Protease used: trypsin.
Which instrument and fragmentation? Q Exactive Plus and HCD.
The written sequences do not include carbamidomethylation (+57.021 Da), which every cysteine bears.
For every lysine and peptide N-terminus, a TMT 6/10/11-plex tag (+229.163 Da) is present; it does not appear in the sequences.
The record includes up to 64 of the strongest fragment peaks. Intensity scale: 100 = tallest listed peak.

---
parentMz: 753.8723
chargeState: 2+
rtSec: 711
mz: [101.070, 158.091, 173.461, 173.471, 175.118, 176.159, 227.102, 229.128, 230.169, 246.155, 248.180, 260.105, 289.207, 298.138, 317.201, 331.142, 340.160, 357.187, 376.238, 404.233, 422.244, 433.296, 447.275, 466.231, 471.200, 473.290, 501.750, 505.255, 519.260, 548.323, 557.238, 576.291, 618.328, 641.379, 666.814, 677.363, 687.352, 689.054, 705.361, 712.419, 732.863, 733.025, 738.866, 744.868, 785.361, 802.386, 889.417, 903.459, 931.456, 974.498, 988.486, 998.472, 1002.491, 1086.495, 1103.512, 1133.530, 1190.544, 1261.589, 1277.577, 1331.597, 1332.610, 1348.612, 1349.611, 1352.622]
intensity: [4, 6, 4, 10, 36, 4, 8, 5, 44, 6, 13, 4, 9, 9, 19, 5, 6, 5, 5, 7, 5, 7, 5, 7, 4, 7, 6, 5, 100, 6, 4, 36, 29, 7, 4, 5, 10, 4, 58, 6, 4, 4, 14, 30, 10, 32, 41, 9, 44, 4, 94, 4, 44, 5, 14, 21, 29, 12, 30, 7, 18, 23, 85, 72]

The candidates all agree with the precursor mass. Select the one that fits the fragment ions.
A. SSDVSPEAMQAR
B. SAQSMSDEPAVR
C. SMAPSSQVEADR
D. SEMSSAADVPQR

(A)
Matched b and y fragment ions: 18 for A, 4 for B, 5 for C and 4 for D.

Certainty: confident
Fragment assignments:
175.118,y1
246.155,y2
505.255,y4
576.291,y5
802.386,y7
889.417,y8
988.486,y9
1103.512,y10
1190.544,y11
317.201,b1
404.233,b2
519.260,b3
618.328,b4
705.361,b5
931.456,b7
1002.491,b8
1133.530,b9
1261.589,b10
158.091,y1-NH3
229.128,y2-NH3
357.187,y3-NH3
785.361,y7-NH3
1086.495,y10-NH3
687.352,b5-H2O
289.207,a1
376.238,a2
677.363,a5
903.459,a7
974.498,a8
744.868,p-H2O 2+
227.102,internal PE
260.105,internal MQ
298.138,internal PEA
331.142,internal AMQ
557.238,internal PEAMQ
101.070,imm Q
230.169,cleaved tag